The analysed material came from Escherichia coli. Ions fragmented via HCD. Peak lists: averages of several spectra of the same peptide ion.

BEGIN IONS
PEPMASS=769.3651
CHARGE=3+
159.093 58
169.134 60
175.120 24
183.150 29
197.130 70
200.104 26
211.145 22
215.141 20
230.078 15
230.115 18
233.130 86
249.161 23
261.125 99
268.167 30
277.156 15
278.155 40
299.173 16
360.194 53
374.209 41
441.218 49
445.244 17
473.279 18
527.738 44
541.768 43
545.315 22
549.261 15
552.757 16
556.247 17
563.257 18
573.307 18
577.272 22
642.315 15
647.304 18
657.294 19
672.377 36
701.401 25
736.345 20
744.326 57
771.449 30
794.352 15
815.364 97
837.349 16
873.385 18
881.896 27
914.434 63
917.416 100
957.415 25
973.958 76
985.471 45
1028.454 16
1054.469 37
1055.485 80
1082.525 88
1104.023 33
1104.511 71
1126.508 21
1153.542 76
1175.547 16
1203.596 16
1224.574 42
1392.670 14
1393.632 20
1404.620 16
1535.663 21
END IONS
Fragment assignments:
278.155	y_2+
441.218	y_3+
556.247	y_4+
657.294	y_5+
744.326	y_6+
815.364	y_7+
914.434	y_8+
985.471	y_9+
1082.525	y_10+
541.768	y_10++
1404.620	y_13+
1535.663	y_14+
881.896	y_16++
917.416	y_17++
973.958	y_18++
1055.485	y_19++
1104.023	y_20++
736.345	y_20+++
197.130	b_2+
360.194	b_3+
473.279	b_4+
672.377	b_6+
771.449	b_7+
1153.542	b_10+
1224.574	b_11+
1392.670	b_13+
261.125	y_2-NH3+
873.385	y_16-NH3++
169.134	a_2+
200.104	AQ internal
249.161	YI-CO internal
268.167	PAV internal
277.156	YI internal
299.173	AQV internal
374.209	PYI internal
445.244	PYIA internal
573.307	PYIAQ internal
1104.511	y_20++ M+1
Interpretation: VPYIAQVMNDAPAVASTDYMK and a sodium ion in place of a proton (+21.982 Da), position not fixed by the fragments
Reliability: very strong, 99%
From protein: Pyruvate dehydrogenase E1 component (aceE, P0AFG8)